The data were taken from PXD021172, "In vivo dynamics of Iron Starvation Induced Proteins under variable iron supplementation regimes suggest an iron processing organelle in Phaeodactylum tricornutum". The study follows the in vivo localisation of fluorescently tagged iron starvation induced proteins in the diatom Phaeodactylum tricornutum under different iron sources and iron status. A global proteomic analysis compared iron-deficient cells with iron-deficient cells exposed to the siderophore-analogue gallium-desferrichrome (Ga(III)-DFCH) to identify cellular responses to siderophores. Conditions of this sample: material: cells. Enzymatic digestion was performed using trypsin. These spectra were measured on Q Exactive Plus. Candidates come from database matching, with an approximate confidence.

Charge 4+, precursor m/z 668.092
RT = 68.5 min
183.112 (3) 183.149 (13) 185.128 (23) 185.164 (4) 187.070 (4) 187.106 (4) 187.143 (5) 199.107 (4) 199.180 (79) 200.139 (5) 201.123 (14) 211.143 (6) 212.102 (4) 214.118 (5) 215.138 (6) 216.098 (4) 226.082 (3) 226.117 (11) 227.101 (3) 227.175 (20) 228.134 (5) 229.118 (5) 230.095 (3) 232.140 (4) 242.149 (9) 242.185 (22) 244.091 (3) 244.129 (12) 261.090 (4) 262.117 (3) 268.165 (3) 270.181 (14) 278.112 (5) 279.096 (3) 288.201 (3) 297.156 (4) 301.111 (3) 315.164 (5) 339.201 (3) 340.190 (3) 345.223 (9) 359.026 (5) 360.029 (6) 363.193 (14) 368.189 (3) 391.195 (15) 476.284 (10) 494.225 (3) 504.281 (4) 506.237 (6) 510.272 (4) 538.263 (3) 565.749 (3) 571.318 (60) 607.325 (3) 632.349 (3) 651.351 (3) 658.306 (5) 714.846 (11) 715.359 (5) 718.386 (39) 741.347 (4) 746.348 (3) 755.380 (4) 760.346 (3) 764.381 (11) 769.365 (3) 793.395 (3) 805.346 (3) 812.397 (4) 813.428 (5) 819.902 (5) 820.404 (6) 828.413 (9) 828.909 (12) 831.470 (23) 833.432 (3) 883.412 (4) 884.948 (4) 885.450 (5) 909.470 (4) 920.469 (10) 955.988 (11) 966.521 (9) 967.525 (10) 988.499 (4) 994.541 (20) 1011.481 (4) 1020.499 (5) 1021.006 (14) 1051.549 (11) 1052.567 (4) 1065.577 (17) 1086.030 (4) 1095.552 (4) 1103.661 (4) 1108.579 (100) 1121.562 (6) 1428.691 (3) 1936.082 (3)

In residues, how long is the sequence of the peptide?
Number of residues: 25.

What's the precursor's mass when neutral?
2668.339 Da, i.e. (m/z − 1.00728) × 4.

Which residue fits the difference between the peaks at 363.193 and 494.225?
The interval measures 131.032 and matches methionine (M), residue mass 131.040.

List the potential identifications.
* IAATAAMEAALQVIGNRDIEHMTDK [very high, 99%]

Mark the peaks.
185.128: b2
244.129: y2-H2O
339.201: b4-H2O
363.193: y3
494.225: y4
658.306: y11^2
714.846: y12^2
741.347: b8-H2O
755.380: y13-H2O^2
764.381: y13^2
812.397: b9-H2O
819.902: y14-NH3^2
820.404: y14-NH3^2 isotope
828.413: y14^2
828.909: y14^2 isotope
884.948: y15^2
885.450: y15^2 isotope
920.469: y16^2
955.988: y17^2
1020.499: y18^2
1086.030: y19^2
1121.562: y20^2
1428.691: y12
Likely co-fragmented peptide: LIGGYLFPEIGR, 2+, precursor 667.88. Ions: b2 227.175, y2 232.140, y3 345.223, b5 504.281, y5 571.318, y6 718.386, y7 831.470, y9 1051.549, y10 1108.579